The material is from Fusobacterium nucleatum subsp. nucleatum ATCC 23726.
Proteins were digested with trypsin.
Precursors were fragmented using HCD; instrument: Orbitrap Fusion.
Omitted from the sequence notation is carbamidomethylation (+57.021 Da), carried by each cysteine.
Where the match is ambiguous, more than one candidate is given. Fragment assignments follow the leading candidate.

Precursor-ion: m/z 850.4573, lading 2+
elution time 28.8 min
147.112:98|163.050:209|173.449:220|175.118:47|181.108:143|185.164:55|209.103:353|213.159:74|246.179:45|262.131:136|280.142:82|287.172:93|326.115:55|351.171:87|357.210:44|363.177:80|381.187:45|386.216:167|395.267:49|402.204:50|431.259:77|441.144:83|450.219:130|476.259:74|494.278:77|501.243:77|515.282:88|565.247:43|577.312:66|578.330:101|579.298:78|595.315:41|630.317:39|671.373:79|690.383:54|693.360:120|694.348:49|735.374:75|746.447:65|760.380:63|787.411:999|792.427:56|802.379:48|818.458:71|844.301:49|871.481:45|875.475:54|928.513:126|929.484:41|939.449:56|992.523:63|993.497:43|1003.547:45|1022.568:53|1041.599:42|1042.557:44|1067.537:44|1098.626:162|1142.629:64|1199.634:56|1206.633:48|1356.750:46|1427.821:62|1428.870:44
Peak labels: [(147.112, "y1"), (351.171, "y3"), (735.374, "y7"), (992.523, "y10"), (1206.633, "y12"), (209.103, "b2"), (280.142, "b3"), (381.187, "b4"), (494.278, "b5"), (595.315, "b6"), (1022.568, "b11"), (287.172, "y3-CH4SO"), (515.282, "y5-CH4SO"), (671.373, "y7-CH4SO"), (928.513, "y10-CH4SO"), (1041.599, "y11-CH4SO"), (1427.821, "y15-CH4SO"), (262.131, "b3-H2O"), (363.177, "b4-H2O"), (476.259, "b5-H2O"), (577.312, "b6-H2O"), (690.383, "b7-H2O"), (181.108, "a2"), (818.458, "precursor-CH4SO++")]
What it could be:
- HAATLTLGTVGVLDGM[Oxidation]K (confidence 0.50)
- HAATLTLGTVGVIDGM[Oxidation]K (confidence 0.50)
Leucine and isoleucine cannot be told apart here.
Neutral mass: 1698.900 Da